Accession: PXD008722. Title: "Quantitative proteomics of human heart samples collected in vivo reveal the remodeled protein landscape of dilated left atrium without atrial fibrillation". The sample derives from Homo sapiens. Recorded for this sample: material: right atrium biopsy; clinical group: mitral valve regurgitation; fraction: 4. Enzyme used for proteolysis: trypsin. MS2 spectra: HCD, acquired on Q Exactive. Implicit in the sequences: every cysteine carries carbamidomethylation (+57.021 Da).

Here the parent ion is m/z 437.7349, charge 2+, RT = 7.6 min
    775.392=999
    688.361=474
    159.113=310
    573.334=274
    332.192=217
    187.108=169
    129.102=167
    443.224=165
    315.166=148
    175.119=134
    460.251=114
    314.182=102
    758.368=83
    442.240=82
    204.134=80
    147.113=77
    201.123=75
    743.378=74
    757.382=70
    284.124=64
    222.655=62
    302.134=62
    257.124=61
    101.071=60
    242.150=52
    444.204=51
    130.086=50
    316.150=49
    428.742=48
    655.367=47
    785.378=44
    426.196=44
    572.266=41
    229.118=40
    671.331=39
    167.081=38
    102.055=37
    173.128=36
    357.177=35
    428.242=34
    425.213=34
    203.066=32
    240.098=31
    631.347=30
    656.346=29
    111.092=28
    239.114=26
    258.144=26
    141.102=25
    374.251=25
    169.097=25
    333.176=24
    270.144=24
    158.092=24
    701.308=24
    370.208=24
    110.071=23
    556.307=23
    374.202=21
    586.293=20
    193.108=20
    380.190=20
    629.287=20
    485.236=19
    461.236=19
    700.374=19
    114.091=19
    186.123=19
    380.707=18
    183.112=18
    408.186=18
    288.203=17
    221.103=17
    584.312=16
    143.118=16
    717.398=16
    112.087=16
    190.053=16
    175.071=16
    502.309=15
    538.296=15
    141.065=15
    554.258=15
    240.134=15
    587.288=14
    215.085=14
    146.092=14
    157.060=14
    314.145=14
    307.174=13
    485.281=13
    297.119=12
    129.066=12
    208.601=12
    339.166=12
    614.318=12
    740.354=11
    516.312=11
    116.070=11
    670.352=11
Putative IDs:
* VSDLQQGK, probability 0.99
Modifications: none
Chemical formula: C36H63N11O14
Theoretical neutral mass: 873.4556 Da
Matched intensity: 72%
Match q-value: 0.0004
Source protein: Myomesin-2 (MYOM2, P54296)
Residues: 874-881
Organism: Homo sapiens
Residues whose order the peaks leave open: none
Fragment assignments:
101.071  imm. Q
129.102  y1-18
130.086  y1-17
147.113  y1
159.113  a2
169.097  b2-18
175.071  int(SD-28)
186.123  y2-18
187.108  b2
201.123  int(DL-28)
203.066  int(SD)
204.134  y2
229.118  int(DL)
242.150  int(LQ)
257.124  int(QQ)
284.124  b3-18
302.134  b3
314.145  int(QQG)
314.182  y3-18
315.166  y3-17
316.150  int(SDL)
332.192  y3
357.177  int(DLQ)
370.208  int(LQQ)
442.240  y4-18
443.224  y4-17
460.251  y4
485.236  int(DLQQ)
556.307  y5-17
573.334  y5
670.352  y6-18
671.331  b6
688.361  y6
757.382  y7-18
758.368  y7-17
775.392  y7